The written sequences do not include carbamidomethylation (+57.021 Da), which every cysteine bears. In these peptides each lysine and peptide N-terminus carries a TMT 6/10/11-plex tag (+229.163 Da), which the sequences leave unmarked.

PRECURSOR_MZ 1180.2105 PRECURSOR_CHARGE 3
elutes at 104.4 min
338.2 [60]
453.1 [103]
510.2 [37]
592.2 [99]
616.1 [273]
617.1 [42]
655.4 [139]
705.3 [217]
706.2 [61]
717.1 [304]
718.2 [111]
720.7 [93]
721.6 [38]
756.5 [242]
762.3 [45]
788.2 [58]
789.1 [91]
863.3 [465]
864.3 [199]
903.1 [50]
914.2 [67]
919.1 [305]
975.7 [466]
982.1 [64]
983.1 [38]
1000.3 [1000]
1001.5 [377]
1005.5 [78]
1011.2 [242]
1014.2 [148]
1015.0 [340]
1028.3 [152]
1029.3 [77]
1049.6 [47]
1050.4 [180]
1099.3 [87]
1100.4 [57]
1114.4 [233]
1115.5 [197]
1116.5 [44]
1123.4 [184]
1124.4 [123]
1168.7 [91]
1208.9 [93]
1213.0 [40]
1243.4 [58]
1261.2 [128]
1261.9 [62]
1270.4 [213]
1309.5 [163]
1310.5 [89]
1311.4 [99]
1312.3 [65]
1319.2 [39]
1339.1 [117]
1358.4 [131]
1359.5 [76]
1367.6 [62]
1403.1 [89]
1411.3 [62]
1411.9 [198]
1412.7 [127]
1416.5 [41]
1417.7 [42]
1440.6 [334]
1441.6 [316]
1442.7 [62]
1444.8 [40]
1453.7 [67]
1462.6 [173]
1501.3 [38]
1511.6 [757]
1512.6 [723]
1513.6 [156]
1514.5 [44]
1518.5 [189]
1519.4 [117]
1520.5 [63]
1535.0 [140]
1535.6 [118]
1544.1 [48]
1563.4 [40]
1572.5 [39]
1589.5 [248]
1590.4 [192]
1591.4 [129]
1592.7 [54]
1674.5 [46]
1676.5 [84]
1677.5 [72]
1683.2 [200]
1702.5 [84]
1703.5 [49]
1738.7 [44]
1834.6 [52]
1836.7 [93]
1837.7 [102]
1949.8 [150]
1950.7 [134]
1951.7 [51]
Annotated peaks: 338.2 y2, 453.1 y3, 592.2 b3, 616.1 y4, 617.1 y4 isotope, 655.4 b9++, 705.3 b4, 706.2 b4 isotope, 717.1 y5, 718.2 y5 isotope, 720.7 b10++, 756.5 b11++, 762.3 b5, 788.2 y6, 863.3 b6, 864.3 b6 isotope, 919.1 b14++, 975.7 b15++, 1000.3 y8, 1001.5 y8 isotope, 1005.5 y17-H2O++, 1011.2 b16++, 1014.2 y17++, 1050.4 y18++, 1114.4 y9, 1123.4 b8, 1124.4 b8 isotope, 1208.9 y20++, 1213.0 b19++, 1243.4 y10, 1261.2 b20-H2O++, 1270.4 b20++, 1309.5 b9 or b21-H2O++, 1358.4 y11, 1359.5 y11 isotope, 1411.9 b23++, 1417.7 y24++, 1440.6 b10, 1441.6 b10 isotope, 1462.6 b24++, 1501.3 y12-NH3, 1511.6 b11, 1512.6 b11 isotope, 1518.5 y12, 1519.4 y12 isotope, 1572.5 y13-NH3, 1589.5 y13, 1590.4 y13 isotope, 1683.2 b27++, 1702.5 y14, 1703.5 y14 isotope, 1836.7 b14, 1837.7 b14 isotope, 1949.8 b15, 1950.7 b15 isotope
Match: NTFIGTPYWMAPEVIACDENPDATYDYR
Confidence: 99%
Theoretical neutral mass: 3537.6060 Da
Precursor error: +1.0 ppm
Intensity explained: 75%
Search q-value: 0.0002
Neutral mass: 3537.610 Da
Residues whose order the peaks leave open: N1-F3, P7-Y8, P12-V14, P21-D22

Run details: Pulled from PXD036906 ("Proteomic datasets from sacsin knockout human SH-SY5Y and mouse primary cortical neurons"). The sample comes from Mus musculus. Peptides were produced with trypsin as the protease. Fragmentation was carried out by CID. MS2 resolution: low (0.5 m/z tolerance).